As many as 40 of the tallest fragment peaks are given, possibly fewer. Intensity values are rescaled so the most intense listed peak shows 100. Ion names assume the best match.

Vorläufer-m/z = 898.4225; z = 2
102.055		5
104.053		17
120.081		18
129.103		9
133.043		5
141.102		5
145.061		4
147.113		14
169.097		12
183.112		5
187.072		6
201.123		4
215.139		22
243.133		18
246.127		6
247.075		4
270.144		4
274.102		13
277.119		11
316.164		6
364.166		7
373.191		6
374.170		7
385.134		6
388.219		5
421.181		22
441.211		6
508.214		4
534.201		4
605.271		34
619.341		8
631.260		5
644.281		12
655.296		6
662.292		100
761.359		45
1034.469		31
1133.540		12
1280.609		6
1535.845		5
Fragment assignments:
m/z 147.113: y1+ +K
m/z 364.166: y3+ +C(cam)G
m/z 421.181: y4+ +G
m/z 508.214: y5+ +S
m/z 605.271: y6+ +P
m/z 662.292: y7+ +G
m/z 761.359: y8+ +V
m/z 1034.469: y10+ +C(cam)I
m/z 1133.540: y11+ +V
m/z 1280.609: y12+ +F
m/z 243.133: b2+ +IE
m/z 129.103: y1-H2O+
m/z 644.281: y7-H2O+
m/z 215.139: a2+
m/z 145.061: int. SG
m/z 187.072: int. GE
m/z 274.102: int. ESG
m/z 277.119: int. EF
m/z 373.191: int. VC(cam)I
m/z 102.055: E immonium
m/z 120.081: F immonium
m/z 133.043: C(cam) immonium
Assignment: IESGEFVC(cam)IVGPSGC(cam)GK
Chance of being right: 99%
Competing matches: none
Molecular formula: C76H122N20O26S2
Monoisotopic mass: 1794.8281 Da
Error: +1.3 ppm
Bonds covered: 11 of 16
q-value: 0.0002
Protein match: ABC transporter (TPE_0936, S5ZLH7)
Residues: 41-57

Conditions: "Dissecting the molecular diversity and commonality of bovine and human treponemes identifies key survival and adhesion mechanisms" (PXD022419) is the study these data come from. Sample conditions: organism: Treponema pedis; material: cell pellet. Enzyme used for proteolysis: trypsin. For these measurements the instrument was Q Exactive.